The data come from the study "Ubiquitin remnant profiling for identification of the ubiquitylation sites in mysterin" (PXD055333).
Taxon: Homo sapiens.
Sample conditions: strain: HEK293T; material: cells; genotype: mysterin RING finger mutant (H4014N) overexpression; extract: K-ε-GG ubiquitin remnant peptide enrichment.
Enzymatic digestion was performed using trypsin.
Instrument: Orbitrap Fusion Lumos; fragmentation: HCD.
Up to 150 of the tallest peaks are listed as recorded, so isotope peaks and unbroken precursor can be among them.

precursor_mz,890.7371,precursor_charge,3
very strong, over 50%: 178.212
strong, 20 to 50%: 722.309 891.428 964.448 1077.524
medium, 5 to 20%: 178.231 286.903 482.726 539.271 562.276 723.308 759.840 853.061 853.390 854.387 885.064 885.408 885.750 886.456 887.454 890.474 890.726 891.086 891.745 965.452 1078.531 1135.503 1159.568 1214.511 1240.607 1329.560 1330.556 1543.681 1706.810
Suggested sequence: DNRPQGWC[+57.0215]LSDTYLK[+114.0429]C[+57.0215]AMNAR
ID confidence: 90%
Competing matches: nothing close
Monoisotopic mass: 2669.1897 Da
Error: -0.1 ppm
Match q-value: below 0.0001
Taxon: Homo sapiens
Neutral mass: 2669.189 Da
Residues the ladder does not order: D1-L9, S10-D11, A17-R21
Fragment assignments: y7++ (482.73), y8++ (539.27), y5 (562.28), y6 (722.31), y6 isotope (723.31), precursor-NH3+++ (885.06), y7 (964.45), y7 isotope (965.45), y8 (1077.52), y8 isotope (1078.53), y9 (1240.61), b11 (1329.56), b11 isotope (1330.56), y12 (1543.68)